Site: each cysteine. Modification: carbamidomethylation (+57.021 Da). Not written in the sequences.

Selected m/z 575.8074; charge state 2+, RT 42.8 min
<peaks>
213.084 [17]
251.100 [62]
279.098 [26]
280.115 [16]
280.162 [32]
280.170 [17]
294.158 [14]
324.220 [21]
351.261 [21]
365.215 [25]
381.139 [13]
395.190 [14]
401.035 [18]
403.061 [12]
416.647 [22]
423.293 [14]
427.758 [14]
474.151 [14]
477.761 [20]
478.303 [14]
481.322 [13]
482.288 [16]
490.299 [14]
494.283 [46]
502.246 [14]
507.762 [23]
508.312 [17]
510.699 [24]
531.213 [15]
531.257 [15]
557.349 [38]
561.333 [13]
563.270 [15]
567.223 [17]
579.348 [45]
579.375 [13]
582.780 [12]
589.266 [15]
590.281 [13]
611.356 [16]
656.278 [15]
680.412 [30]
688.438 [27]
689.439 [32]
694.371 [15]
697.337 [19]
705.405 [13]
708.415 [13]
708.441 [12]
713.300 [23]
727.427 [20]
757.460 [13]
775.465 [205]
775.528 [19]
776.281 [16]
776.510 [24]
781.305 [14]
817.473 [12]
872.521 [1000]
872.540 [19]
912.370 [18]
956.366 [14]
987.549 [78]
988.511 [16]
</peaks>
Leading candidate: YDPSLPLAFK - 99%
Elemental formula: C56H83N11O15
Theoretical neutral mass: 1149.6070 Da
Precursor mass error: -5.9 ppm
Explained intensity: 64%
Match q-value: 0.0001
Organism: Caulobacter vibrioides
Order not fixed by the main ion series: L5-P6, A8-K10
What each peak is: a2 = 251.100 | b2 = 279.098 | y3 = 365.215 | y8-18^2 = 427.758 | y4 = 478.303 | y9^2 = 494.283 | internal PSLPL = 508.312 | internal PSLPLA = 579.348 | y6 = 688.438 | y7-18 = 757.460 | y7 = 775.465 | y8 = 872.521 | y9 = 987.549

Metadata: organism=Caulobacter vibrioides NA1000. Conditions of this sample: strain: NA1000; medium: PYE. The protease here was trypsin. For these measurements the instrument was timsTOF Pro.